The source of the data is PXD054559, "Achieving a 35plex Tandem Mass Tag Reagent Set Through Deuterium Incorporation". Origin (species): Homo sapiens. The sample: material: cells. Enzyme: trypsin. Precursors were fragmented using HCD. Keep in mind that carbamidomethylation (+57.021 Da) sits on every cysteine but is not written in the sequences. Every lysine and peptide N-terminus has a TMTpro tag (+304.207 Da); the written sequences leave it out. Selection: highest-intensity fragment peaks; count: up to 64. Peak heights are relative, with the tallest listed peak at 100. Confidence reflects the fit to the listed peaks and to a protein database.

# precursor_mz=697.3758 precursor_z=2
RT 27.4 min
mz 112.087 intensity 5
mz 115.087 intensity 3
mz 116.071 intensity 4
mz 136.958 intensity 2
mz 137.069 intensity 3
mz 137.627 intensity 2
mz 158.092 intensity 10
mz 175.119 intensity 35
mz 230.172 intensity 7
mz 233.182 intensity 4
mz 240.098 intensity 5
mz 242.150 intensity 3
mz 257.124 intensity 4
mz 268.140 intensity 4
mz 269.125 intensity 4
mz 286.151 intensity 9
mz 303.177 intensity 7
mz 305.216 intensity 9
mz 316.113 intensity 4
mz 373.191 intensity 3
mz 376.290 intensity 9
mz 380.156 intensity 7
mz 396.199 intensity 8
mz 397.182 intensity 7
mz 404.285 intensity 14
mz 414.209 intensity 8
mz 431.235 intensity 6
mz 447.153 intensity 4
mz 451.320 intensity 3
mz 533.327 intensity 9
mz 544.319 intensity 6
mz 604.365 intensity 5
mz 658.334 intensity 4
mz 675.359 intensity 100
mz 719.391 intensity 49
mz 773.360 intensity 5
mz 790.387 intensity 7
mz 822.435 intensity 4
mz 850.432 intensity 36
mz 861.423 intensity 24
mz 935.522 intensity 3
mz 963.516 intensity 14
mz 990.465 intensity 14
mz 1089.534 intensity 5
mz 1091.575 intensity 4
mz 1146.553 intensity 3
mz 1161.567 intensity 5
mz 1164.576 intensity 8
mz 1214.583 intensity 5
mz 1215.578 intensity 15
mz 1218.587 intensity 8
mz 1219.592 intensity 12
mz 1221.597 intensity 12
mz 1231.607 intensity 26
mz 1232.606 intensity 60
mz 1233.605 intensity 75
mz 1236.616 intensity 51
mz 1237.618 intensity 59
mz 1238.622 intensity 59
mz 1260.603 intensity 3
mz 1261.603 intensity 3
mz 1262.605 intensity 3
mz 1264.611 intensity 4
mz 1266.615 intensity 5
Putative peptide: VEADMIQQR
Confidence: high, 99%
Next best: n/a
PTMs: only the fixed ones
Elemental formula: C52[13C]7H101N15[15N]2O19S
Precursor mass error: +1.0 ppm
Intensity explained: 46%
Bond coverage: 8 of 8
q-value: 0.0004
Source protein: Small ribosomal subunit protein uS5m (MRPS5, P82675)
Protein positions: 168-176
Species: Homo sapiens
Measured neutral mass: 1392.737 Da
Residues whose order the peaks leave open: none
Fragment annotation: 175.119 y1 | 303.177 y2 | 431.235 y3 | 544.319 y4 | 675.359 y5 | 790.387 y6 | 861.423 y7 | 990.465 y8 | 404.285 b1 | 533.327 b2 | 604.365 b3 | 719.391 b4 | 850.432 b5 | 963.516 b6 | 1091.575 b7 | 158.092 y1-NH3 | 286.151 y2-NH3 | 414.209 y3-NH3 | 658.334 y5-NH3 | 773.360 y6-NH3 | 376.290 a1 | 822.435 a5 | 935.522 a6 | 242.150 internal IQ | 257.124 internal QQ | 316.113 internal EAD | 373.191 internal MIQ | 447.153 internal EADM | 112.087 imm. R-NH3 | 305.216 whole tag